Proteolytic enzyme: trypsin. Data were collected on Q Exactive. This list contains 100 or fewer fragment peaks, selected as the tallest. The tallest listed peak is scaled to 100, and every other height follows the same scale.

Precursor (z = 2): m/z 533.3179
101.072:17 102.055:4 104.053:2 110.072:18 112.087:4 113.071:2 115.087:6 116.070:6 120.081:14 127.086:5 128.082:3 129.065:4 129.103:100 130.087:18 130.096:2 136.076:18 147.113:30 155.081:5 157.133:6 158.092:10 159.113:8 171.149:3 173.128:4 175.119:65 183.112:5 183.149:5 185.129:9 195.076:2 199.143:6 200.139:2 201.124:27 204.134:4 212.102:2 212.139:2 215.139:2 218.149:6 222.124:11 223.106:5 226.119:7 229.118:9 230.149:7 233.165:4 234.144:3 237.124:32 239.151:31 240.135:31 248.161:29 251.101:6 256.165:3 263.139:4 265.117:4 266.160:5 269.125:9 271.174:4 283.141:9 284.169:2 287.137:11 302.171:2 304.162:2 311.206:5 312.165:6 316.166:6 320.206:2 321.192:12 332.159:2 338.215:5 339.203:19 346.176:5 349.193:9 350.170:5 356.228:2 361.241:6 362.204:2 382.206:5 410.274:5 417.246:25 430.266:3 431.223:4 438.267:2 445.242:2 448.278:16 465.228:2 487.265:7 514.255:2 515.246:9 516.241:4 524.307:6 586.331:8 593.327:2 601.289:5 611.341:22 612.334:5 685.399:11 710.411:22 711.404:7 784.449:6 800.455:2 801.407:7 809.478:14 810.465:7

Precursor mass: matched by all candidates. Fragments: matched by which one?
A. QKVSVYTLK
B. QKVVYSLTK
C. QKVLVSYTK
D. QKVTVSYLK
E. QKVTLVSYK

B (QKVVYSLTK).

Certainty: 0.99
Peak annotations:
147.113 → y(1)
248.161 → y(2)
361.241 → y(3)
448.278 → y(4)
611.341 → y(5)
710.411 → y(6)
809.478 → y(7)
356.228 → b(3)
129.103 → y(1)-18
130.087 → y(1)-17
230.149 → y(2)-18
430.266 → y(4)-18
593.327 → y(5)-18
239.151 → b(2)-18
240.135 → b(2)-17
339.203 → b(3)-17
438.267 → b(4)-17
101.072 → a(1)
302.171 → int(SLT)
332.159 → int(VYS-18)
350.170 → int(VYS)
136.076 → imm. Y